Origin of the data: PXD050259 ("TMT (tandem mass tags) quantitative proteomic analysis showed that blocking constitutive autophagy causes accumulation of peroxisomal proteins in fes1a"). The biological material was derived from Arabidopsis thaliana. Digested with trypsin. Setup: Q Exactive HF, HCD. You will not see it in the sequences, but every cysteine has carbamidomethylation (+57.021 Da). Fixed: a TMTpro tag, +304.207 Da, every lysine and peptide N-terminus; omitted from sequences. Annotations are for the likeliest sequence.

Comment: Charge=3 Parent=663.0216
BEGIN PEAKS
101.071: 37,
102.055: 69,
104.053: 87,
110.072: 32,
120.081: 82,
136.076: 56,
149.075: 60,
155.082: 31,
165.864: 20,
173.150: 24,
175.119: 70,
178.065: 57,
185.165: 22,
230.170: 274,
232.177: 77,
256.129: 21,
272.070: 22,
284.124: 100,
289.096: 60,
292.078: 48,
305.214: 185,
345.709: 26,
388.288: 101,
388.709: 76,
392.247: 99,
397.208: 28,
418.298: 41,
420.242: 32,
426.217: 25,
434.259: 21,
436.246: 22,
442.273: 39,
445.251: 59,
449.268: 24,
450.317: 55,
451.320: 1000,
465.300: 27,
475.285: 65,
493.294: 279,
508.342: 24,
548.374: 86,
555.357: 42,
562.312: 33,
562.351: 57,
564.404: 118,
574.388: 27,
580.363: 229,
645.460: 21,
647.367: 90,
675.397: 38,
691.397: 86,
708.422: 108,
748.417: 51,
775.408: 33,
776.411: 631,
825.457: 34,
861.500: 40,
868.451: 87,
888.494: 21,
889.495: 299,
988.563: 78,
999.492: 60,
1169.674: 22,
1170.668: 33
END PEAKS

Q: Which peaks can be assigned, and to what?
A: 451.320 y1, 580.363 y2, 708.422 y3, 868.451 y4, 999.492 y5, 392.247 b1, 493.294 b2, 647.367 b4, 776.411 b5, 889.495 b6, 988.563 b7, 691.397 y3-NH3, 345.709 y3-H2O++, 426.217 y4-NH3++, 475.285 b2-H2O, 465.300 a2, 562.351 a3, 748.417 a5, 861.500 a6, 155.082 PG internal, 256.129 TPG internal, 284.124 PGE internal, 289.096 CQ internal, 292.078 MC internal, 397.208 PGEL internal, 101.071 imm. Q, 102.055 imm. E, 104.053 imm. M, 305.214 whole tag

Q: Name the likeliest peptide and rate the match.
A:
#1 STPGELVMCQEK, firm

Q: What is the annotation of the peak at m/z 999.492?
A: The peak at m/z 999.492 is y5: the last 5 residues (MCQEK), charge 1+.